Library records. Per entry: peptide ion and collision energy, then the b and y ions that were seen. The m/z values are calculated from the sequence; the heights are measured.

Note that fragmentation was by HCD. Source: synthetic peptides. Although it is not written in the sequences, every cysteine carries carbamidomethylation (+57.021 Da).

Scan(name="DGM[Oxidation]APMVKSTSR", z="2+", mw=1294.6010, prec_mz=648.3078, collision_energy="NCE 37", mz=np.array([173.056, 175.119, 262.151, 320.091, 339.201, 363.199, 391.128, 404.721, 450.231, 453.247, 488.181, 488.766, 562.284, 578.326, 590.794, 677.394, 808.435, 905.487, 976.524]), RelativeIntensity=np.array([6, 7, 3, 46, 1, 4, 4, 5, 19, 38, 2, 10, 2, 24, 2, 22, 17, 100, 22]), ann=["b2", "y1", "y2", "b3", "y6²⁺", "y3", "b4", "y7²⁺", "y4", "y8²⁺", "b5", "y9²⁺", "y10²⁺", "y5", "y11²⁺", "y6", "y7", "y8", "y9"])

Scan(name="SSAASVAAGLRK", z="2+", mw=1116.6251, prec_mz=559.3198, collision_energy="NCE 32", mz=np.array([147.113, 175.071, 246.108, 303.214, 308.200, 317.146, 357.735, 401.251, 404.178, 436.769, 472.288, 473.319, 503.246, 515.804, 544.357, 574.283, 615.394, 714.462, 801.494, 872.531, 943.568, 971.527]), RelativeIntensity=np.array([3, 13, 42, 4, 2, 21, 3, 12, 9, 17, 26, 27, 3, 11, 43, 2, 100, 40, 75, 32, 14, 2]), ann=["y1", "b2", "b3", "y2", "y6²⁺", "b4", "y7²⁺", "y8²⁺", "b5", "y9²⁺", "y10²⁺", "y4", "b6", "y11²⁺", "y5", "b7", "y6", "y7", "y8", "y9", "y10", "b11"])

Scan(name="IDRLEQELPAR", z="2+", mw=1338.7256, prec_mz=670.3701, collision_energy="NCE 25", mz=np.array([175.119, 343.209, 385.219, 442.727, 456.293, 498.303, 547.796, 556.315, 585.336, 613.828, 627.346, 713.394, 755.405, 842.437, 884.447, 955.521, 997.531, 1094.584, 1165.621]), RelativeIntensity=np.array([15, 12, 7, 2, 37, 2, 3, 100, 4, 2, 17, 17, 1, 4, 28, 9, 17, 2, 10]), ann=["y1", "y3", "b3", "b7²⁺", "y4", "b4", "b9²⁺", "y9²⁺", "y5", "y10²⁺", "b5", "y6", "b6", "y7", "b7", "y8", "b8", "b9", "b10"])

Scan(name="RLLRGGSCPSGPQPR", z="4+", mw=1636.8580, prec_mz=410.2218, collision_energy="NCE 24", mz=np.array([136.589, 175.119, 249.145, 272.172, 277.656, 362.194, 369.698, 370.730, 381.201, 400.230, 413.552, 450.745, 497.283, 542.788, 554.305, 571.298, 641.337]), RelativeIntensity=np.array([1, 2, 25, 17, 7, 11, 6, 7, 3, 7, 1, 100, 33, 10, 31, 28, 5]), ann=["y2²⁺", "y1", "y4²⁺", "y2", "y5²⁺", "b10³⁺", "y7²⁺", "b7²⁺", "b11³⁺", "y3", "b12³⁺", "b8²⁺", "y4", "b10²⁺", "y5", "b11²⁺", "y6"])

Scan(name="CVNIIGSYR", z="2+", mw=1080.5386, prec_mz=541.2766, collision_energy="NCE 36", mz=np.array([175.119, 260.106, 338.182, 374.149, 425.214, 482.236, 487.233, 595.320, 708.404, 822.447, 921.515]), RelativeIntensity=np.array([16, 27, 3, 40, 3, 47, 5, 62, 24, 100, 7]), ann=["y1", "b2", "y2", "b3", "y3", "y4", "b4", "y5", "y6", "y7", "y8"])

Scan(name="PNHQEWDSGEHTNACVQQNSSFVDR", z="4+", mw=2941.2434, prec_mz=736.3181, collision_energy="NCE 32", mz=np.array([175.119, 212.103, 239.114, 290.146, 349.162, 389.214, 454.188, 477.220, 497.704, 511.543, 535.222, 536.283, 588.566, 606.263, 623.315, 709.790, 710.347, 766.811, 802.330, 824.390, 882.345, 907.369, 923.385, 931.879, 952.448, 995.908, 1080.507, 1180.465]), RelativeIntensity=np.array([31, 4, 5, 19, 16, 21, 5, 12, 3, 4, 20, 42, 4, 16, 64, 6, 79, 35, 85, 99, 100, 13, 6, 41, 65, 20, 13, 5]), ann=["y1", "b2", "b4²⁺", "y2", "b3", "y3", "b7²⁺", "b4", "b8²⁺", "b13³⁺", "b14³⁺", "y4", "b15³⁺", "b5", "y5", "b12²⁺", "y6", "b13²⁺", "b14²⁺", "y7", "b15²⁺", "b7", "b24³⁺", "b16²⁺", "y8", "b17²⁺", "y9", "b10"])

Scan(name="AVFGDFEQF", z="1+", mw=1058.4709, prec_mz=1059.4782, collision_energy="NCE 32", mz=np.array([166.086, 171.113, 294.145, 318.181, 375.203, 423.187, 490.230, 570.256, 637.298, 766.341, 889.373]), RelativeIntensity=np.array([50, 89, 86, 54, 25, 11, 100, 4, 32, 14, 4]), ann=["y1", "b2", "y2", "b3", "b4", "y3", "b5", "y4", "b6", "b7", "y7"])

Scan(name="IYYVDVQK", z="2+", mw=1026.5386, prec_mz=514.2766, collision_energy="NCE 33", mz=np.array([147.113, 275.171, 277.155, 374.240, 440.218, 489.267, 588.335, 751.398, 914.462]), RelativeIntensity=np.array([19, 23, 24, 18, 2, 29, 28, 100, 40]), ann=["y1", "y2", "b2", "y3", "b3", "y4", "y5", "y6", "y7"])

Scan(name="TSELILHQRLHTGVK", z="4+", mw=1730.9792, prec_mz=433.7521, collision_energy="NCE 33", mz=np.array([147.113, 189.087, 246.181, 303.203, 318.130, 359.209, 396.904, 404.250, 405.751, 431.214, 434.598, 469.780, 472.293, 515.307, 529.298, 538.310, 541.309, 544.318, 594.852, 596.346, 651.394, 654.393, 657.382, 707.936, 772.457, 793.444, 810.494, 938.553, 1075.612, 1188.696]), RelativeIntensity=np.array([45, 59, 5, 12, 4, 9, 11, 20, 3, 3, 9, 19, 14, 3, 16, 84, 7, 6, 100, 3, 64, 3, 1, 62, 3, 4, 5, 10, 4, 2]), ann=["y1", "b2", "y2", "y3", "b3", "y9³⁺", "y10³⁺", "y4", "y7²⁺", "b4", "y11³⁺", "y8²⁺", "y12³⁺", "y13³⁺", "b14³⁺", "y9²⁺", "y5", "y14³⁺", "y10²⁺", "b10²⁺", "y11²⁺", "y6", "b6", "y12²⁺", "y13²⁺", "b14²⁺", "y7", "y8", "y9", "y10"])

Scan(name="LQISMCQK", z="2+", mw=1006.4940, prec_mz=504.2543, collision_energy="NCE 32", mz=np.array([147.113, 242.150, 275.171, 327.141, 355.234, 435.202, 566.242, 653.275, 766.359, 894.417]), RelativeIntensity=np.array([5, 66, 8, 2, 3, 25, 16, 64, 100, 6]), ann=["y1", "b2", "y2", "y5²⁺", "b3", "y3", "y4", "y5", "y6", "y7"])